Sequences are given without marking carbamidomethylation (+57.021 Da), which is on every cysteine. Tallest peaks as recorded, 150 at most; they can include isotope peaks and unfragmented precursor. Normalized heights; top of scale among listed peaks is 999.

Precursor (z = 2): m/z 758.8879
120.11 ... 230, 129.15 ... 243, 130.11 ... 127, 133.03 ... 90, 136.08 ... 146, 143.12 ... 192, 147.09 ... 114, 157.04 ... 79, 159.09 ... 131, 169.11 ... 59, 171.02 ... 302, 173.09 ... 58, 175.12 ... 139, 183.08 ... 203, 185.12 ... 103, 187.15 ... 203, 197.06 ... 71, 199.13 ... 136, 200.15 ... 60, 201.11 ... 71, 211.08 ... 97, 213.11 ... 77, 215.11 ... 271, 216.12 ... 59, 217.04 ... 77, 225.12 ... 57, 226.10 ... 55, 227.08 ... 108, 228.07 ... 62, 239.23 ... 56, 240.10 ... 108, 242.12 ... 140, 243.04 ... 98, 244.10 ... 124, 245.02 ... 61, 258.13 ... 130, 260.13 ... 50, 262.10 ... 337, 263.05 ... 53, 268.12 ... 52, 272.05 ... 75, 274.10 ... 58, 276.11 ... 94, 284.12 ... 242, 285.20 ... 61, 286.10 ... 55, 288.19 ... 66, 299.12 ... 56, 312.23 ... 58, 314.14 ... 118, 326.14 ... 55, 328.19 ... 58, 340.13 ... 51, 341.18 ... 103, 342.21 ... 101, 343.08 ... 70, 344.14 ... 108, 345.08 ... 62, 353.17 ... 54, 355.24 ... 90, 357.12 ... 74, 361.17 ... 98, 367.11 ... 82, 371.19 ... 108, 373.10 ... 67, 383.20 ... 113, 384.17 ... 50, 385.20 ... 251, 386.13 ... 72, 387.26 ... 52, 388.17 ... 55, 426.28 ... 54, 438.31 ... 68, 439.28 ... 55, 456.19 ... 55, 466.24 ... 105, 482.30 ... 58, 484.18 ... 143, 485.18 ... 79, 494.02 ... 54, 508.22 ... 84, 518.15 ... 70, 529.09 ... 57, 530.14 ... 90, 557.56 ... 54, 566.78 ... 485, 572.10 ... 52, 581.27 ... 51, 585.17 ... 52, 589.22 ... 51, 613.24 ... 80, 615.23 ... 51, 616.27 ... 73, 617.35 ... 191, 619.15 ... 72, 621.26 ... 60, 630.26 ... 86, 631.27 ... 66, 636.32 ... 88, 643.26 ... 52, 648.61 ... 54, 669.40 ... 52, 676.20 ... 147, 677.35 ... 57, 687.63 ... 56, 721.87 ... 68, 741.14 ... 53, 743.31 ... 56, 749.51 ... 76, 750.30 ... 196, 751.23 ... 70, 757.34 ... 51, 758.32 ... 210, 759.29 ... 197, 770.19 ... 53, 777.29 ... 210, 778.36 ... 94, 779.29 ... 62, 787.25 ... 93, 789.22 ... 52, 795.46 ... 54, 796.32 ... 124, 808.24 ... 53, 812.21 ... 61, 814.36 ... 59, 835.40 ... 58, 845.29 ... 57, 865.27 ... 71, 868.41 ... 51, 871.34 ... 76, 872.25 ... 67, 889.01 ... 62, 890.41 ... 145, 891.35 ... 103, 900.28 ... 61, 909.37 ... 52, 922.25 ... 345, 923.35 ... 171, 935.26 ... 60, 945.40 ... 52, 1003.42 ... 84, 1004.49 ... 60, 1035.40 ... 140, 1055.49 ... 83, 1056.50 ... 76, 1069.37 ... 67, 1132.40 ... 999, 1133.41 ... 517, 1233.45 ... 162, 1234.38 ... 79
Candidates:
#1 AVITPLGDMLEDSR	almost certain
Mods: none
Formula: C64H109N17O23S
Calculated monoisotopic mass: 1515.7603 Da
Mass error: +0.6 ppm
Cleavages seen: 10 of 13
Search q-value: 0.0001
Protein: PHD finger protein 12 (PF1, Q9W410)
Residues: 671-684
Observed mass: 1515.761 Da
Residues the ladder does not order: A1-V2, L10-D12
Explained peaks:
y(1) +R 175.12
y(2) +S 262.10
y(5) +LED 619.15
y(6) +M 750.30
y(7) +D 865.27
y(8) +G 922.25
y(9) +L 1035.40
y(10) +P 1132.40
y(10)++ 566.78
y(11) +T 1233.45
y(11)++ 617.35
b(2) +AV 171.02
b(3) +I 284.12
b(4) +T 385.20
b(5) +P 482.30
y(1)-H2O 157.04
y(2)-H2O 244.10
b(4)-H2O 367.11
a(2) 143.12
a(4) 357.12
b(4) iso1 386.13
y(6) iso1 751.23
y(8) iso1 923.35
y(10) iso1 1133.41
y(11) iso1 1234.38

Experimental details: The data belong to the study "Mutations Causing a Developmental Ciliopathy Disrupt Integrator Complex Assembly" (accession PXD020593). Organisms in this study: Drosophila melanogaster and Homo sapiens. The sample: strain: S2. Enzymatic digestion was performed using trypsin. Analysis was carried out on Orbitrap Fusion. MS2 resolution: low (0.5 m/z tolerance).